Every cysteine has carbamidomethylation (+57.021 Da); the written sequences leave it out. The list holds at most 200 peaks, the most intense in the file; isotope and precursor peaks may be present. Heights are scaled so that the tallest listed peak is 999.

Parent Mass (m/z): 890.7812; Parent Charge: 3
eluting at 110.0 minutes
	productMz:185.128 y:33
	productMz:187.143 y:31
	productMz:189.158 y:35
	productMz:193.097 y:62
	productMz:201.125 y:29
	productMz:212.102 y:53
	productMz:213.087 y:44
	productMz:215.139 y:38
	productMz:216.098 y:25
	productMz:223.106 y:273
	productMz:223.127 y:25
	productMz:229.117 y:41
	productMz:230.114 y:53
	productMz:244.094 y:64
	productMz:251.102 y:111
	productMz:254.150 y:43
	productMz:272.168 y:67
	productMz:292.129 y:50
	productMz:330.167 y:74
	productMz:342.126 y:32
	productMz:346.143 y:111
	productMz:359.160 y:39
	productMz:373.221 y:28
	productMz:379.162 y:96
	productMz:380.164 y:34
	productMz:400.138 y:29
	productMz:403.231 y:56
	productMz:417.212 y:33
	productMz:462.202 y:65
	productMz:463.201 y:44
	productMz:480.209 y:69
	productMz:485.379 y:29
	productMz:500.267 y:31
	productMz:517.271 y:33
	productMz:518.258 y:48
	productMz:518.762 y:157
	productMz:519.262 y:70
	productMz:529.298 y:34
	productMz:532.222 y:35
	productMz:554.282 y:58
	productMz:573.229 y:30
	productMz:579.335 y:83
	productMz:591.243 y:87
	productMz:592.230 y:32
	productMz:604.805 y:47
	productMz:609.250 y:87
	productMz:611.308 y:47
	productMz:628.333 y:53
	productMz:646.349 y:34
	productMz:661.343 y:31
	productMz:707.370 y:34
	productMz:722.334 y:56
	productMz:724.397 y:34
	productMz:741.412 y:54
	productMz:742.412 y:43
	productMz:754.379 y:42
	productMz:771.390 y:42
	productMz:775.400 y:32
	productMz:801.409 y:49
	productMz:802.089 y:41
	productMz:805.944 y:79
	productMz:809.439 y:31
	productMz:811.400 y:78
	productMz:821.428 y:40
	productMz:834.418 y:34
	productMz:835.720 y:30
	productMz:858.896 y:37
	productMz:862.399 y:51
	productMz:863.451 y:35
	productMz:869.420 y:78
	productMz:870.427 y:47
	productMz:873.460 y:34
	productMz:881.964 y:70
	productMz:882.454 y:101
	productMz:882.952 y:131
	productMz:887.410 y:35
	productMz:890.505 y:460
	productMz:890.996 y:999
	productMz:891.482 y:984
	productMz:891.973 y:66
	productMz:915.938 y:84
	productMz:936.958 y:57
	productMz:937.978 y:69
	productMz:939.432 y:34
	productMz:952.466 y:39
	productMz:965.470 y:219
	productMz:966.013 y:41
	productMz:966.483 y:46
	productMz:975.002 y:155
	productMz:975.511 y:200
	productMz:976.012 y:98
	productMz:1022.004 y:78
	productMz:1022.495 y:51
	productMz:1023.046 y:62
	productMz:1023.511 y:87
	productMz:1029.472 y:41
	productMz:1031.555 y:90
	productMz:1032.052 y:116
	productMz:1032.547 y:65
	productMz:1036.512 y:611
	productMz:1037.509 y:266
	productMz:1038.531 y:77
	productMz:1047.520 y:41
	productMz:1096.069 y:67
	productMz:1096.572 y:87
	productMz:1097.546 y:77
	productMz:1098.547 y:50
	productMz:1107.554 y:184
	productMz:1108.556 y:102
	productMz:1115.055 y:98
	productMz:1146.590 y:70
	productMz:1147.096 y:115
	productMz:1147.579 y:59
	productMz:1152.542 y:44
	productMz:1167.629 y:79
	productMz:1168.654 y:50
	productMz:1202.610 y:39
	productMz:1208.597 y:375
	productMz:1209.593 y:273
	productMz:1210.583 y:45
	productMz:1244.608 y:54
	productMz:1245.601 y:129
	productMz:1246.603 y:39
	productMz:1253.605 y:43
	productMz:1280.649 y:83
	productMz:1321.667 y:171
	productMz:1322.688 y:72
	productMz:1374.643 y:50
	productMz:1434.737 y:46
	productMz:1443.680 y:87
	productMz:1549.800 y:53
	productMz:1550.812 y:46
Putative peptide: SYQTEIGQTLDLITAPQGHVDLDR
Posterior probability: 99%
PTMs: none; Elemental formula: C115H184N32O41; Calculated mass: 2669.3297 Da; Explained intensity: 46%; Bonds covered: 15 of 23; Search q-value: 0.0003
Marked peaks: 1036.51 y9, 1208.60 y11, 1209.59 y11 iso1, 223.11 a2, 1037.51 y9 iso1, 975.51 y18^2 iso1, 1107.55 y10, 1321.67 y12, 518.76 y9^2, 975.00 y18^2, 882.95 y16^2 iso1, 1032.05 y19^2 iso1, 1147.10 y21^2 iso1, 251.10 b2, 1108.56 y10 iso1, 882.45 y16^2, 976.01 y18^2 iso2, 379.16 b3, 1031.56 y19^2, 591.24 b5-H2O, 1096.57 y20^2 iso1, 609.25 b5, 811.40 y7, 330.17 int. TLD, 519.26 y9^2 iso1, 1146.59 y21^2, 480.21 b4, 937.98 y17-NH3^2, 1096.07 y20^2, 1032.55 y19^2 iso2, 462.20 b4-H2O, 1023.05 y19-NH3^2, 554.28 y10^2, 722.33 b6, 403.23 y3, 230.11 int. QT, 212.10 int. QT-H2O, 1549.80 y14, 292.13 int. YQ, 518.26 y4, 604.81 y11^2, 1550.81 y14 iso1, 754.38 y6, 229.12 int. LD, 966.01 y18-H2O^2, 215.14 int. TL, 873.46 y16-H2O^2, 380.16 b3 iso1, 775.40 y14^2, 592.23 b5-NH3, 661.34 y12^2, 187.14 int. TL-CO, 201.13 int. LD-CO

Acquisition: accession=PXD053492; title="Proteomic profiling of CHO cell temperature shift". The sample under study is from Cricetulus griseus. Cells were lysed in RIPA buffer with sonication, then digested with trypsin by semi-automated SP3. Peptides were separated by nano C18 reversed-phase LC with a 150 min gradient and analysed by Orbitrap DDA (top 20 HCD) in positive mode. Conditions of this sample: strain: CHO-K1 (monoclonal antibody producing); material: cells; medium: SFM-II; treatment: temperature shift to 31 °C. Protein cleavage by trypsin. The peptide ions were fragmented by HCD; the mass spectrometer was Orbitrap Eclipse.